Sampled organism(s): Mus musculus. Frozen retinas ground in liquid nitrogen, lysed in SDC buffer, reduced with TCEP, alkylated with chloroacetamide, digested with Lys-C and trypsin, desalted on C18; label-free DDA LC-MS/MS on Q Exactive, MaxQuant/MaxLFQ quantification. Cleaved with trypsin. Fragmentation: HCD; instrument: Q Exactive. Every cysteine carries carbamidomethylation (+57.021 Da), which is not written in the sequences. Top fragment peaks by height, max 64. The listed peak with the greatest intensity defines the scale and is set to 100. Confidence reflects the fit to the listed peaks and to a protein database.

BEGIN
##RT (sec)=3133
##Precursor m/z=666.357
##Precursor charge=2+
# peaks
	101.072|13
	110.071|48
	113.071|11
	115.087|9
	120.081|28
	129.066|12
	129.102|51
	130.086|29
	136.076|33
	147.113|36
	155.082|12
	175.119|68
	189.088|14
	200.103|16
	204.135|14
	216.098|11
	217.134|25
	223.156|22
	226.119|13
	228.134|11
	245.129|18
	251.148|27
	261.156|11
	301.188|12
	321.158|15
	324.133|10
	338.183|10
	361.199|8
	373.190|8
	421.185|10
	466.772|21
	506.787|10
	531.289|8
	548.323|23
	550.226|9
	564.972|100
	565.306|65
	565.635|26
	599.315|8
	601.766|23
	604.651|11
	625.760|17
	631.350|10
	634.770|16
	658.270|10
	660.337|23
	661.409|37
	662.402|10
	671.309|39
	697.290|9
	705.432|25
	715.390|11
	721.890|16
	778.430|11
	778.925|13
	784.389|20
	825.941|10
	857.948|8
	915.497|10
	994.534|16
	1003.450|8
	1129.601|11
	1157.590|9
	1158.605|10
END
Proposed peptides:
1. AGAAERDLPLYR: 99%
Theoretical neutral mass: 1330.6993 Da
Matched intensity: 29%
Backbone bonds with an ion: 8 of 11
Order not fixed by the main ion series: A1-G2, R6-D7, P9-L10
Fragment ions: a2 (101.072); b2 (129.066); Imm-Y (136.076); y1 (175.119); b3 (200.103); y2-NH3 (321.158); y2 (338.183); y7++ (466.772); y8++ (531.289); y4 (548.323); y5 (661.409); b7 (671.309); b8 (784.389); y7-NH3 (915.497); b10 (994.534); a11 (1129.601); b11 (1157.590)